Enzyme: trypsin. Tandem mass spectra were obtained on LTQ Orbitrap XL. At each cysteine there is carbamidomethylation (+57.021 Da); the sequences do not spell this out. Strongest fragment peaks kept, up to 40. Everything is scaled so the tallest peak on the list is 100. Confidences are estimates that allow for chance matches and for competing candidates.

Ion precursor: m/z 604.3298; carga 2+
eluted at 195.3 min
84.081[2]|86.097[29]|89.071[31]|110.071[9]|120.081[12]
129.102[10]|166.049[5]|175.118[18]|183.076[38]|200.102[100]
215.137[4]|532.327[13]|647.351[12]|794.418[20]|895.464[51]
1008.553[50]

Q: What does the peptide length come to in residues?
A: 10 residues long.

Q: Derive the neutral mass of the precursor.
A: 1206.645 Da, found by subtracting 1.00728 from the m/z and multiplying the difference by 2.

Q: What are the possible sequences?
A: AQITFDILMR
P(correct): 0.99

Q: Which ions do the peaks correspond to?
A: b2 = 200.102; y7 = 895.464; y8 = 1008.553; b2-NH3 = 183.076; Imm-L/I = 86.097; y6 = 794.418; y1 = 175.118; y4 = 532.327; Imm-F = 120.081; y5 = 647.351; internal IT = 215.137

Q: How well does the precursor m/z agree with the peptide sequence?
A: theoretical_mz=604.3288; error=+1.6 ppm.

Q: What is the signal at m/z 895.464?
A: For m/z 895.464, the assignment is y7: the last 7 residues (TFDILMR), charge 1+.

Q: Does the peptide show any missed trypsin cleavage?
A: It has none.